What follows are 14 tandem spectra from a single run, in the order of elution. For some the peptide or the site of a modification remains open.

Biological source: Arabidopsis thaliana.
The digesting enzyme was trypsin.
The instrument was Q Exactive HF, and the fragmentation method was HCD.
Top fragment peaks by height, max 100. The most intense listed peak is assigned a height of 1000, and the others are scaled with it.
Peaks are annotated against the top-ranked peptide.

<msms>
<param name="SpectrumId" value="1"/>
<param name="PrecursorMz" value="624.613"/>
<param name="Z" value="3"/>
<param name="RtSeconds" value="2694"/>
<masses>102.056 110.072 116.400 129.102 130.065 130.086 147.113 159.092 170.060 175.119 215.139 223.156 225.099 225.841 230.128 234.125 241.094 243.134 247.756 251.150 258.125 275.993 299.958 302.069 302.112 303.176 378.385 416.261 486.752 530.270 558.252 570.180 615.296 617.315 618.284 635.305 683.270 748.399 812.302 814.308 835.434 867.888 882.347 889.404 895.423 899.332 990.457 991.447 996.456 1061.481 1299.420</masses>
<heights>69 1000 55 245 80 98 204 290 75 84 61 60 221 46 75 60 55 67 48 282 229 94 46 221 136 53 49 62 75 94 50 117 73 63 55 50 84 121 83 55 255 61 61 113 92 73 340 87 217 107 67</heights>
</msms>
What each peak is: [(147.11, "y1 +K"), (748.40, "y6"), (835.43, "y7 +S"), (486.75, "y8²⁺ +H"), (530.27, "y9²⁺ +S"), (225.10, "b2 +HS"), (570.18, "b5 +DDD"), (683.27, "b6 +L"), (812.30, "b7 +E"), (899.33, "b8 +S"), (129.10, "y1-H2O"), (130.09, "y1-NH3"), (617.32, "y5-H2O"), (618.28, "parent-H2O³⁺"), (102.06, "immonium E"), (110.07, "immonium H")]
Peptide: HSDDDLESHSLQC(cam)SIK picked at isotope +1
Confidence: near certain, 99%
Backbone bonds with an ion: 8 of 15; Source protein: Uncharacterized protein (At5g06590, A0A178UL20); Position in protein: 128-143; Residues whose order the peaks leave open: H1-S2, L11-I15

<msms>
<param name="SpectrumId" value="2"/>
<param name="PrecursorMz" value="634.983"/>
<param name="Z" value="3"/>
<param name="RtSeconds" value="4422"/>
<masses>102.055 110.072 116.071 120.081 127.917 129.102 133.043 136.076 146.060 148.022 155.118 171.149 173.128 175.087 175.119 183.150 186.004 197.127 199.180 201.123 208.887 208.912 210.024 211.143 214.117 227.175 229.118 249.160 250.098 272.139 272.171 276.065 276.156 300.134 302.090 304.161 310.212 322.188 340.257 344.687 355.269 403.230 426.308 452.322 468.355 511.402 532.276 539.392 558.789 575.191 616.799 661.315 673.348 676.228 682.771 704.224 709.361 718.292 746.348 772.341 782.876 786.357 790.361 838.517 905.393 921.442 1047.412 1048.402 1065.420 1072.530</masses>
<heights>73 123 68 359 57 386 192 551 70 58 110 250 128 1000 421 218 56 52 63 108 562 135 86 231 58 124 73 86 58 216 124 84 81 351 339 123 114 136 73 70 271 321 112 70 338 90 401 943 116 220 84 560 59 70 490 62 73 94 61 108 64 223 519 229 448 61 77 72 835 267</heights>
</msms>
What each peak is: [(175.12, "y1 +R"), (304.16, "y2 +E"), (403.23, "y3 +V"), (532.28, "y4 +E"), (661.32, "y5 +E"), (790.36, "y6 +E"), (905.39, "y7 +D"), (1065.42, "y8 +C(cam)"), (682.77, "y10²⁺ +PW(ox)"), (718.29, "y11²⁺ +A"), (355.27, "b3 +KLI"), (468.36, "b4 +L"), (539.39, "b5 +A"), (838.52, "b7 +PW(ox)"), (772.34, "y6-H2O"), (1047.41, "y8-H2O"), (1048.40, "y8-NH3"), (310.21, "b6-NH3²⁺"), (199.18, "internal-LI-CO"), (201.12, "internal-EV-CO"), (227.18, "internal-LI"), (229.12, "internal-EV"), (272.14, "internal-PW(ox)-CO"), (276.07, "internal-C(cam)D"), (300.13, "internal-PW(ox)"), (340.26, "internal-LIL"), (575.19, "internal-PW(ox)C(cam)D"), (102.06, "immonium E"), (133.04, "immonium C(cam)")]
Peptide: KLILAPW(ox)C(cam)DEEEVER
Confidence: likely, 75%

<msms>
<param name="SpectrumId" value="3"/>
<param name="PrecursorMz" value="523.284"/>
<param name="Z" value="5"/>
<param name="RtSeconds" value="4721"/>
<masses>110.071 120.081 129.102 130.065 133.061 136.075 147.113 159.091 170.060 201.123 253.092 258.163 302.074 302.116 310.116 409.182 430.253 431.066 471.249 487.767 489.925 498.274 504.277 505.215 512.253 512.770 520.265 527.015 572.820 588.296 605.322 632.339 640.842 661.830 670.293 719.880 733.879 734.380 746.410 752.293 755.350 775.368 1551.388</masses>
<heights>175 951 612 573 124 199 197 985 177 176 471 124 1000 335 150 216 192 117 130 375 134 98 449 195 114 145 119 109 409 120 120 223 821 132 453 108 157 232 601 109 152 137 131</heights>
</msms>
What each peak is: [(147.11, "y1 +K"), (746.41, "y7"), (430.25, "y8²⁺ +I"), (487.77, "y9²⁺ +D"), (572.82, "y11²⁺ +VA"), (504.28, "b4"), (605.32, "b10²⁺"), (640.84, "b11²⁺ +A"), (733.88, "b12²⁺ +W"), (129.10, "y1-H2O"), (201.12, "y2-NH3"), (520.27, "internal-ERPH"), (110.07, "immonium H"), (120.08, "immonium F"), (159.09, "immonium W"), (734.38, "b12²⁺+i")]
Peptide: KLFDERPHVSAWVADITSRPSAK picked at isotope +2
Confidence: very likely, 90%
Backbone bonds with an ion: 8 of 22; Source protein: Glutathione S-transferase F7 (GSTF7, Q9SRY5); Position in protein: 184-206; Residues whose order the peaks leave open: K1-D4, E5-S10, V13-A14, T17-A22

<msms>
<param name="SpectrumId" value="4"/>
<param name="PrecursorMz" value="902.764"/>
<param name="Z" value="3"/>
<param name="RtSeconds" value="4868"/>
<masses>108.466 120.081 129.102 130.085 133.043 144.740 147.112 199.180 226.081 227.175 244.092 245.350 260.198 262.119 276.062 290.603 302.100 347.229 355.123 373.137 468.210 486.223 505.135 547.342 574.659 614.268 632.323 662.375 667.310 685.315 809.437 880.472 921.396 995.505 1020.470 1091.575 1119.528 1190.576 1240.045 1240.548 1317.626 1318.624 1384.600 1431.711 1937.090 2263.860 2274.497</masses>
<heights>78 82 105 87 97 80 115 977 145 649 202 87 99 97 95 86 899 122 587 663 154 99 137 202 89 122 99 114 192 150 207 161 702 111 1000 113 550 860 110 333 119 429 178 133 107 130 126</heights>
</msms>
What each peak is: [(147.11, "y1 +K"), (260.20, "y2 +L"), (347.23, "y3 +S"), (547.34, "y5 +SL"), (662.38, "y6 +D"), (809.44, "y7 +F"), (880.47, "y8 +A"), (995.51, "y9 +D"), (1384.60, "y12 +C(cam)DN"), (1240.05, "y22²⁺"), (227.18, "b2 +IL"), (129.10, "y1-H2O"), (130.09, "y1-NH3"), (199.18, "a2"), (505.14, "internal-C(cam)DND"), (120.08, "immonium F"), (133.04, "immonium C(cam)"), (1240.55, "y22²⁺+i")]
Peptide: ILENSAIHQESVC(cam)DNDAFDSLSLK picked at isotope +1
Confidence: likely, 80%
Also possible: ILEN(deam)SAIHQESVC(cam)DNDAFDSLSLK (long shot, 10%)
A deamidated peptide is hard to tell from a heavier isotope of the unmodified one.

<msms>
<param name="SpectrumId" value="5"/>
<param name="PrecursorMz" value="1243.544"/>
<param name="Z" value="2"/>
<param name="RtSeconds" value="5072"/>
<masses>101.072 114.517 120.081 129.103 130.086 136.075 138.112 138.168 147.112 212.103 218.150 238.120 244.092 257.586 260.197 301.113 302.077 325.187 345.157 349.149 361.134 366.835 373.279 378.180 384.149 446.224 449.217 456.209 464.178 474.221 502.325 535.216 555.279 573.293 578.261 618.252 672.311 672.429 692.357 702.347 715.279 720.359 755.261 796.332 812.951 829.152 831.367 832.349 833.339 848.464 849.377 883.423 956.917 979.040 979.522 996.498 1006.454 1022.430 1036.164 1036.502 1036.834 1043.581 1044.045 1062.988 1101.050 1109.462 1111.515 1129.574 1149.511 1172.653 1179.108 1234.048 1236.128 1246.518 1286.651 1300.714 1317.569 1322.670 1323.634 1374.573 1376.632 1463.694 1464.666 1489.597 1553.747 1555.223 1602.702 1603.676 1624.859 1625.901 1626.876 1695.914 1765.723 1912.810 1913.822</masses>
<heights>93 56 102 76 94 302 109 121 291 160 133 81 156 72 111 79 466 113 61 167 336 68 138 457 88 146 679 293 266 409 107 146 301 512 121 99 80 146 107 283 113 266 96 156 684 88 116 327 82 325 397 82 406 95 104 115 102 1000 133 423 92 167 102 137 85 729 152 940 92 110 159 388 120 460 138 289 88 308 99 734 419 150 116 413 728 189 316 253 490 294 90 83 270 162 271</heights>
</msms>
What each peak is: [(147.11, "y1 +K"), (218.15, "y2 +A"), (378.18, "y3 +C(cam)"), (449.22, "y4 +A"), (578.26, "y5 +E"), (796.33, "y7 +SM"), (1022.43, "y9 +PE"), (1109.46, "y10 +S"), (1246.52, "y11 +H"), (1317.57, "y12 +A"), (1374.57, "y13 +G"), (1489.60, "y14 +D"), (1602.70, "y15 +L"), (1765.72, "y16 +Y"), (1912.81, "y17 +F"), (956.92, "y17²⁺"), (1006.45, "y18²⁺ +V"), (1062.99, "y19²⁺ +L"), (361.13, "b4"), (474.22, "b5 +L"), (573.29, "b6 +V"), (720.36, "b7 +F"), (883.42, "b8 +Y"), (996.50, "b9 +L"), (1111.52, "b10 +D"), (1376.63, "b13 +GAH"), (1463.69, "b14 +S"), (129.10, "y1-H2O"), (130.09, "y1-NH3"), (456.21, "b5-H2O"), (555.28, "b6-H2O"), (702.35, "b7-H2O"), (446.22, "a5"), (692.36, "a7"), (1234.05, "parent-H2O²⁺"), (244.09, "internal-DGA"), (120.08, "immonium F"), (136.08, "immonium Y"), (1913.82, "y17+i")]
Peptide: TSGDLVFYLDGAHSPESMEAC(cam)AK picked at isotope +1
Confidence: very likely, 90%
Backbone bonds with an ion: 17 of 22; Residues whose order the peaks leave open: T1-D4, P15-E16, S17-M18

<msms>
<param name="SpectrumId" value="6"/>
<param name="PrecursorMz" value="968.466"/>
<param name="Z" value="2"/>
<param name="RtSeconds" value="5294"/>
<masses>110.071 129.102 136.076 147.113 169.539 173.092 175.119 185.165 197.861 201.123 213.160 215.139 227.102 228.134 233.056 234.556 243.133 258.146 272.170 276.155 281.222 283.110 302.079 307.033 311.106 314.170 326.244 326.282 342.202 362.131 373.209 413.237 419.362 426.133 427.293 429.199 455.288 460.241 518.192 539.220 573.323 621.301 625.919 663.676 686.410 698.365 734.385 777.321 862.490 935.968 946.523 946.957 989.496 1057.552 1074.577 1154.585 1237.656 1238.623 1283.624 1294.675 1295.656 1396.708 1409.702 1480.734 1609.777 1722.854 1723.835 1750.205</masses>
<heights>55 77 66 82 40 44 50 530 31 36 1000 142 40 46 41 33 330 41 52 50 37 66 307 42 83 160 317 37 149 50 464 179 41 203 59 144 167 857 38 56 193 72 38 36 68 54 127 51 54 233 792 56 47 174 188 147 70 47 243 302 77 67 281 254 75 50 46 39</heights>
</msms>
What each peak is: [(175.12, "y1 +R"), (621.30, "y5"), (734.39, "y6 +L"), (862.49, "y7 +K"), (1154.59, "y9 +EY"), (1283.62, "y10 +E"), (1396.71, "y11 +I"), (311.11, "b2 +M(ox)Y"), (426.13, "b3 +D"), (539.22, "b4 +L"), (362.13, "b3-CH4SO"), (283.11, "a2"), (935.97, "parent-CH4SO²⁺"), (136.08, "immonium Y")]
Peptide: M(ox)YDLIEEYKLNGQFR picked at isotope +1
Confidence: very likely, 90%
Backbone bonds with an ion: 9 of 14; Residues whose order the peaks leave open: M1-Y2, E7-Y8, N11-F14

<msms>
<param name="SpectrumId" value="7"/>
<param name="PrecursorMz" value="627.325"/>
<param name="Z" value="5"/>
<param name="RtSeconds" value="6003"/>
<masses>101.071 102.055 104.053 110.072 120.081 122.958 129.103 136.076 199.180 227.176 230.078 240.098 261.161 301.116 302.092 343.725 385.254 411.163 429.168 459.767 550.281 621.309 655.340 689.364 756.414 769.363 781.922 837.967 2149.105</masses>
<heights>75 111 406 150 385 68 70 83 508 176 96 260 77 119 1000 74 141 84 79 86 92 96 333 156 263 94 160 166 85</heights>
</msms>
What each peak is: [(385.25, "y3 +PLR"), (756.41, "y6 +AYH"), (689.36, "y11²⁺"), (837.97, "y14²⁺ +LLA"), (227.18, "b2 +LI"), (655.34, "b6"), (769.36, "b7-NH3"), (199.18, "a2"), (230.08, "internal-DN"), (261.16, "internal-FL"), (301.12, "internal-ADN"), (101.07, "immonium Q"), (102.06, "immonium E"), (104.05, "immonium M"), (110.07, "immonium H"), (120.08, "immonium F"), (136.08, "immonium Y")]
Peptide: LIENNAMEQADNLLLAHSHFLAYHPLR picked at isotope +2
Confidence: toss-up, 60%

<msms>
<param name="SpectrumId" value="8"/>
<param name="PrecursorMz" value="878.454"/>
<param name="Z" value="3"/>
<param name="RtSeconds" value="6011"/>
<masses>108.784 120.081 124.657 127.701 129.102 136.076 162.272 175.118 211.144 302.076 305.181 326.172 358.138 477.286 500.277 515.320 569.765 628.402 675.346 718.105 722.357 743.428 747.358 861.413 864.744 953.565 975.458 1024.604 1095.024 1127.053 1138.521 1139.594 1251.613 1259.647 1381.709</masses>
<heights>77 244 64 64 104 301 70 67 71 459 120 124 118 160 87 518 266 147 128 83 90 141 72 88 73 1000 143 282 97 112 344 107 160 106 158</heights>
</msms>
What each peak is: [(305.18, "y3 +SAK"), (515.32, "y5 +PI"), (628.40, "y6 +L"), (743.43, "y7 +D"), (953.57, "y9 +PL"), (477.29, "y9²⁺"), (1024.60, "y10 +A"), (1381.71, "y13 +NQD"), (675.35, "b5"), (861.41, "b6 +W"), (975.46, "b7 +N"), (1138.52, "b8 +Y"), (569.77, "b8²⁺"), (1251.61, "b9 +L"), (747.36, "b11²⁺ +NQ"), (129.10, "y1-H2O"), (211.14, "internal-PL"), (326.17, "internal-PLD"), (358.14, "internal-NQD"), (120.08, "immonium F"), (136.08, "immonium Y")]
Peptide: FLREEWNYLNQDAPLDLPISAK picked at isotope +1
Confidence: near certain, 99%
Backbone bonds with an ion: 12 of 21; Residues whose order the peaks leave open: F1-E5, N10-Q11, P14-L15, P18-I19, S20-K22

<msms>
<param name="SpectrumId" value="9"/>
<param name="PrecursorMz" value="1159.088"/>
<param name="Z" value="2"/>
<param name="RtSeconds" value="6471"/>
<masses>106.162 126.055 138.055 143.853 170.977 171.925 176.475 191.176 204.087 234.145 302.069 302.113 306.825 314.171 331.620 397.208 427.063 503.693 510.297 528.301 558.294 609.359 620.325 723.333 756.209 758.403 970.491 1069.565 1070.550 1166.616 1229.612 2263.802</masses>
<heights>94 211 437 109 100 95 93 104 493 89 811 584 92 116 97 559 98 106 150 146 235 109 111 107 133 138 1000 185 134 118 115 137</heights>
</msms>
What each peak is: [(558.29, "y4"), (758.40, "y6 +TV"), (970.49, "y8 +PD"), (1069.57, "y9 +V"), (314.17, "b3 +EAL"), (528.30, "b5 +TL"), (397.21, "b4-H2O"), (510.30, "b5-H2O"), (609.36, "b6-H2O"), (1229.61, "b11-H2O"), (723.33, "internal-PDTVFY")]
Peptide: EALTLVETENFVPDTVFYTK picked at isotope +1
Confidence: very likely, 90%
Backbone bonds with an ion: 6 of 19; Residues whose order the peaks leave open: E1-L3, T4-L5, V6-F11, P13-D14, T15-V16, F17-K20

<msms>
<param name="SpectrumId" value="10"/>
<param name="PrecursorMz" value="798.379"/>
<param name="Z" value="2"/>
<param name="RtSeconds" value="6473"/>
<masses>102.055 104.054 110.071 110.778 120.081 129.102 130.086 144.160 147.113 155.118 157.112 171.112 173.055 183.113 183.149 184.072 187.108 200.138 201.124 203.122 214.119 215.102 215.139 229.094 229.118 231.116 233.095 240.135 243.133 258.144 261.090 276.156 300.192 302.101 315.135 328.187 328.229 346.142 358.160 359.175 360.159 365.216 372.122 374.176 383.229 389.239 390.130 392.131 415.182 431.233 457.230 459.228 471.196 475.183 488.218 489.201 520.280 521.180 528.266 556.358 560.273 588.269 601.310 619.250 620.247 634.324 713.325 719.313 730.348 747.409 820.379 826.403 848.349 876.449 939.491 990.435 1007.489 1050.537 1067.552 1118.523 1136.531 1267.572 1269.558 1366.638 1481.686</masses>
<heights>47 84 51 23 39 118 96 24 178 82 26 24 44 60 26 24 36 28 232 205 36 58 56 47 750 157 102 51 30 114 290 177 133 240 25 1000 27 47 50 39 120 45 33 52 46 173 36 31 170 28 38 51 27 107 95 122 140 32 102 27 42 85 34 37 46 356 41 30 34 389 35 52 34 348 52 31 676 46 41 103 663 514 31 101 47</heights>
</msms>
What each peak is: [(147.11, "y1 +K"), (276.16, "y2 +E"), (389.24, "y3 +L"), (520.28, "y4 +M"), (634.32, "y5 +N"), (747.41, "y6 +I"), (876.45, "y7 +E"), (1007.49, "y8 +M"), (1136.53, "y9 +E"), (1267.57, "y10 +M"), (1366.64, "y11 +V"), (229.12, "b2 +LD"), (328.19, "b3 +V"), (459.23, "b4 +M"), (588.27, "b5 +E"), (719.31, "b6 +M"), (848.35, "b7 +E"), (129.10, "y1-H2O"), (130.09, "y1-NH3"), (258.14, "y2-H2O"), (1118.52, "y9-H2O"), (201.12, "a2"), (300.19, "a3"), (431.23, "a4"), (560.27, "a5"), (187.11, "internal-DV-CO"), (203.12, "internal-VM-CO"), (215.10, "internal-DV"), (215.14, "internal-EI-CO"), (231.12, "internal-VM"), (233.10, "internal-ME-CO"), (243.13, "internal-EI"), (261.09, "internal-ME"), (346.14, "internal-DVM"), (359.18, "internal-INM"), (360.16, "internal-VME"), (372.12, "internal-EME-H2O"), (374.18, "internal-MEI"), (390.13, "internal-EME"), (392.13, "internal-MEM"), (475.18, "internal-DVME"), (488.22, "internal-MEIN"), (102.06, "immonium E"), (104.05, "immonium M")]
Peptide: LDVMEMEINMLEK picked at isotope +1
Confidence: near certain, 99%
Backbone bonds with an ion: 11 of 12; Residues whose order the peaks leave open: L1-D2

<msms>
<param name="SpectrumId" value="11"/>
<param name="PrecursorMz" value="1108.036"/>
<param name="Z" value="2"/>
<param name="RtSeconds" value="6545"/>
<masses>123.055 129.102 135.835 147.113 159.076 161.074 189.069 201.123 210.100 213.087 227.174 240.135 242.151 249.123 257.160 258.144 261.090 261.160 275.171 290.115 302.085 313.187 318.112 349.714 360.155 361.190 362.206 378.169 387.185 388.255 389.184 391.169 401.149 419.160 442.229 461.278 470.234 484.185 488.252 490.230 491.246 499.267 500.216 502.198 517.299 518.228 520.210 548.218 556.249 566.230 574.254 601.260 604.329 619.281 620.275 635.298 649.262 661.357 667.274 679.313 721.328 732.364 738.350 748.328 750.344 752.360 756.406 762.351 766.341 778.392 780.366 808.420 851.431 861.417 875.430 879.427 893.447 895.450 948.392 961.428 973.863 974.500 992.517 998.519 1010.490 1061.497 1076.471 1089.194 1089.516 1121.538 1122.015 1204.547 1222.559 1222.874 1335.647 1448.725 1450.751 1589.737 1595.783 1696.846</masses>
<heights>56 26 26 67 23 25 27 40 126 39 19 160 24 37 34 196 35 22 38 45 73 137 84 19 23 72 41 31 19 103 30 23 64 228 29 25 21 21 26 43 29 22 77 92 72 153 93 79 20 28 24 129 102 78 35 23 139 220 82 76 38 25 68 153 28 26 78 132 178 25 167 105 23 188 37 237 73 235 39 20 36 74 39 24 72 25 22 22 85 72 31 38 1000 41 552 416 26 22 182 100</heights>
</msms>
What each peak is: [(147.11, "y1 +K"), (275.17, "y2 +Q"), (388.26, "y3 +L"), (517.30, "y4 +E"), (604.33, "y5 +S"), (661.36, "y6 +G"), (808.42, "y7 +F"), (895.45, "y8 +S"), (1222.56, "y11 +DPD"), (1335.65, "y12 +I"), (1448.73, "y13 +L"), (1595.78, "y14 +F"), (1696.85, "y15 +T"), (201.12, "b2 +VT"), (258.14, "b3 +G"), (389.18, "b4 +M"), (518.23, "b5 +E"), (619.28, "b6 +T"), (766.34, "b7 +F"), (879.43, "b8 +L"), (992.52, "b9 +I"), (129.10, "y1-H2O"), (257.16, "y2-H2O"), (1204.55, "y11-H2O"), (240.14, "b3-H2O"), (500.22, "b5-H2O"), (601.26, "b6-H2O"), (748.33, "b7-H2O"), (861.42, "b8-H2O"), (974.50, "b9-H2O"), (361.19, "a4"), (490.23, "a5"), (738.35, "a7"), (851.43, "a8"), (159.08, "internal-TG"), (161.07, "internal-GM-CO"), (189.07, "internal-GM"), (213.09, "internal-DP"), (227.17, "internal-LI"), (242.15, "internal-LQ"), (249.12, "internal-TF"), (261.09, "internal-ME"), (261.16, "internal-FL"), (290.12, "internal-TGM"), (318.11, "internal-GME"), (362.21, "internal-TFL"), (387.19, "internal-GSEL"), (419.16, "internal-TGME"), (491.25, "internal-ETFL")]
Peptide: VTGMETFLIDPDSFGSELQK picked at isotope +1
Confidence: near certain, 99%
Backbone bonds with an ion: 16 of 19; Residues whose order the peaks leave open: V1-T2, D10-D12

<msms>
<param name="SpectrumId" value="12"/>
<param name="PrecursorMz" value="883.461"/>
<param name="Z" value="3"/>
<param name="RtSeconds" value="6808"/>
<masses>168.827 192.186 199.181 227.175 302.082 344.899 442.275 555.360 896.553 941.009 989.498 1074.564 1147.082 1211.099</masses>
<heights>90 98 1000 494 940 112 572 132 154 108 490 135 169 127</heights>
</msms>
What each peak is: [(442.28, "y4"), (555.36, "y5 +L"), (896.55, "y8 +DIL"), (989.50, "y17²⁺"), (1211.10, "y22²⁺"), (227.18, "b2 +IL"), (199.18, "a2")]
Peptide: ILEGSGIGNEEYETMKDILLPLGR picked at isotope +1
Confidence: very likely, 90%
Backbone bonds with an ion: 5 of 23; Residues whose order the peaks leave open: E3-I7, G8-K16, D17-L19, P21-R24

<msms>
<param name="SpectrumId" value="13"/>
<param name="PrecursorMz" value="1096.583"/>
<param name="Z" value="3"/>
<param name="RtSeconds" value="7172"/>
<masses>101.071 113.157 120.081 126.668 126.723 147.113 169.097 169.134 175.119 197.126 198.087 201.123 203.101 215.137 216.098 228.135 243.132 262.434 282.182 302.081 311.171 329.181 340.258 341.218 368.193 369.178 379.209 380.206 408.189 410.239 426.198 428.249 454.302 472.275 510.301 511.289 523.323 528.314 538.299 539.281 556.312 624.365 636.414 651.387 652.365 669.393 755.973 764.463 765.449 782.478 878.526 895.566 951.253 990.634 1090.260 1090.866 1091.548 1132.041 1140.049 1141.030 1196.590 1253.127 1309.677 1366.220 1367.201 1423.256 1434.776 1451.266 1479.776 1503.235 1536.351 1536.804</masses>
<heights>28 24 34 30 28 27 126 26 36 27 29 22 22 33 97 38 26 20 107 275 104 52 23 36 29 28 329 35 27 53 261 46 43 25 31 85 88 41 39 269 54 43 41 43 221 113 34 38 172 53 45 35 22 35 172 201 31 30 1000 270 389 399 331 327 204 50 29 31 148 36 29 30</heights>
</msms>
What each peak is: [(175.12, "y1 +R"), (379.21, "y3 +GF"), (1140.05, "y22²⁺"), (1196.59, "y23²⁺ +L"), (1253.13, "y24²⁺ +L"), (1309.68, "y25²⁺ +I"), (1366.22, "y26²⁺ +L"), (1451.27, "y28²⁺ +GL"), (1479.78, "y29²⁺ +G"), (216.10, "b2 +QS"), (329.18, "b3 +L"), (556.31, "b6 +GGL"), (669.39, "b7 +L"), (782.48, "b8 +I"), (895.57, "b9 +L"), (198.09, "b2-H2O"), (311.17, "b3-H2O"), (368.19, "b4-H2O"), (369.18, "b4-NH3"), (426.20, "b5-NH3"), (538.30, "b6-H2O"), (539.28, "b6-NH3"), (651.39, "b7-H2O"), (652.37, "b7-NH3"), (764.46, "b8-H2O"), (765.45, "b8-NH3"), (878.53, "b9-NH3"), (990.63, "b10-H2O"), (101.07, "a1"), (528.31, "a6"), (1090.26, "parent-H2O³⁺"), (201.12, "internal-SL"), (228.14, "internal-LGG"), (340.26, "internal-LLI"), (341.22, "internal-LGGL"), (120.08, "immonium F")]
Peptide: QSLGGLLILLPQTFRPGNVGGGSLSSENDGFR picked at isotope +1
Confidence: very likely, 90%
Backbone bonds with an ion: 10 of 31; Residues whose order the peaks leave open: Q1-S2, G5-L6, P11-D29, G30-F31

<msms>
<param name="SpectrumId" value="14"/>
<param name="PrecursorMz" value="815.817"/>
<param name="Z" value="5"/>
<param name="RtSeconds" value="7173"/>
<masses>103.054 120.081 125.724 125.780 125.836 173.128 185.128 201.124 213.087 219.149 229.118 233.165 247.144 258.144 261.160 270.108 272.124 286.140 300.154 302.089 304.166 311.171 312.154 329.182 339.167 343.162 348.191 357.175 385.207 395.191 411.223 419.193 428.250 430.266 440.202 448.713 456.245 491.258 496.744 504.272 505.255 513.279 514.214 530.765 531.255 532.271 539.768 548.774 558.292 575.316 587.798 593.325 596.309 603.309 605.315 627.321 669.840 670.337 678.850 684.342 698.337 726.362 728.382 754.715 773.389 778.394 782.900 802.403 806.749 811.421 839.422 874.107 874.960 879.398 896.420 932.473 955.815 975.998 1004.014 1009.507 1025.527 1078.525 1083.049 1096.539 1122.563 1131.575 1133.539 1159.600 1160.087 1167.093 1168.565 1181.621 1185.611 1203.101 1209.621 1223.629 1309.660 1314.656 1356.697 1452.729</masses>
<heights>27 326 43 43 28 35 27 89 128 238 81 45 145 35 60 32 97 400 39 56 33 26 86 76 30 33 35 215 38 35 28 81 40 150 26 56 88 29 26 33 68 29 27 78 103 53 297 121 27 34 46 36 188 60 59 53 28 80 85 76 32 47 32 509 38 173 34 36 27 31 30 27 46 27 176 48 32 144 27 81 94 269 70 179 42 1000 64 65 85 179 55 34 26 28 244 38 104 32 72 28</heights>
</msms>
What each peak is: [(430.27, "y4"), (593.33, "y5 +Y"), (1185.61, "y10"), (1314.66, "y11 +E"), (726.36, "y12²⁺ +H"), (782.90, "y13²⁺ +L"), (874.96, "y15²⁺ +AL"), (932.47, "y16²⁺ +D"), (976.00, "y17²⁺ +S"), (1025.53, "y18²⁺ +V"), (1083.05, "y19²⁺ +D"), (1131.58, "y20²⁺ +P"), (754.72, "y20³⁺"), (1167.09, "y21²⁺ +A"), (778.39, "y21³⁺"), (1223.63, "y22²⁺ +L"), (1309.66, "y24²⁺ +GD"), (513.28, "b4"), (627.32, "b5 +N"), (684.34, "b6 +G"), (896.42, "b8 +PD"), (448.71, "b8²⁺"), (1009.51, "b9 +L"), (505.26, "b9²⁺"), (1096.54, "b10 +S"), (548.77, "b10²⁺"), (1209.62, "b11 +I"), (605.32, "b11²⁺"), (1356.70, "b12 +F"), (678.85, "b12²⁺"), (728.38, "b13²⁺ +V"), (575.32, "y5-H2O"), (1122.56, "y20-H2O²⁺"), (879.40, "b8-NH3"), (440.20, "b8-NH3²⁺"), (496.74, "b9-NH3²⁺"), (1078.53, "b10-H2O"), (539.77, "b10-H2O²⁺"), (596.31, "b11-H2O²⁺"), (669.84, "b12-H2O²⁺"), (670.34, "b12-NH3²⁺"), (1181.62, "a11"), (173.13, "internal-LS-CO"), (185.13, "internal-LA"), (201.12, "internal-LS"), (213.09, "internal-PD"), (219.15, "internal-FV-CO"), (229.12, "internal-DL"), (233.17, "internal-IF-CO"), (247.14, "internal-FV"), (258.14, "internal-EK"), (261.16, "internal-IF"), (270.11, "internal-GPD"), (272.12, "internal-VGD"), (286.14, "internal-GDL"), (300.15, "internal-DLA"), (304.17, "internal-FVG"), (312.15, "internal-PDV"), (339.17, "internal-LEN-H2O"), (348.19, "internal-SIF"), (357.18, "internal-LEN"), (385.21, "internal-VGDL"), (419.19, "internal-FVGD"), (514.21, "internal-PDVSD"), (120.08, "immonium F")]
Peptide: RLENNGPDLSIFVGDLAPDVSDALLHETFSEKYPSVK picked at isotope +2
Confidence: near certain, 99%
Backbone bonds with an ion: 23 of 36; Residues whose order the peaks leave open: R1-N4, P7-D8, G14-D15, A23-L24, T28-K32, P34-K37